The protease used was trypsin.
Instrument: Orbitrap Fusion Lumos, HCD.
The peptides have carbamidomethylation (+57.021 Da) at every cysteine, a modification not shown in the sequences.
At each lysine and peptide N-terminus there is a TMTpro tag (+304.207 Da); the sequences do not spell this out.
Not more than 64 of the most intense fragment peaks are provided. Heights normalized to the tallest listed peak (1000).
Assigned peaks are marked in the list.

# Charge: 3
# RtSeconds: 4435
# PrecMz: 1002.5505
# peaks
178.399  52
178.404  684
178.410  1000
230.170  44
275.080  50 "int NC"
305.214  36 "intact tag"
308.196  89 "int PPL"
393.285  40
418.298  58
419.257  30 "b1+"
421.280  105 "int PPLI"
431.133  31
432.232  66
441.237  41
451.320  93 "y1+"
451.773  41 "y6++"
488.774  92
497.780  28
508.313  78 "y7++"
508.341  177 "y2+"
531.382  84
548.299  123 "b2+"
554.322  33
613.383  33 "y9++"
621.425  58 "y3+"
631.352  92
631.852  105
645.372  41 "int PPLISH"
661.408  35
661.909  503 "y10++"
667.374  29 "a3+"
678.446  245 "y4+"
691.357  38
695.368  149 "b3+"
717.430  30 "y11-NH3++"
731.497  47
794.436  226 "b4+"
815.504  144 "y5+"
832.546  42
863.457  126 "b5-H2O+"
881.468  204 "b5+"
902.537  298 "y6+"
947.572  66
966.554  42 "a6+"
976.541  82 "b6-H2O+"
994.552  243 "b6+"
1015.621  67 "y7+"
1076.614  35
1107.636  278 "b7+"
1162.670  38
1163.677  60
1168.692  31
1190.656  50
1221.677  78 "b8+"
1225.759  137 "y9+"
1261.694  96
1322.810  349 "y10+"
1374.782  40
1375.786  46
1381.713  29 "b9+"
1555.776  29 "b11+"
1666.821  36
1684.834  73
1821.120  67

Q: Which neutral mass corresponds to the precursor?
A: 3004.630 Da, from (m/z − 1.00728) × 3.

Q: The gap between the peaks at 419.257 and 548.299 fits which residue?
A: The gap amounts to 129.042; the matching residue is glutamate (E) at residue mass 129.043.

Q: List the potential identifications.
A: NEFVSLINCSSQPPLISHGIGK
Assignment confidence: near certain
Lower-ranked matches: none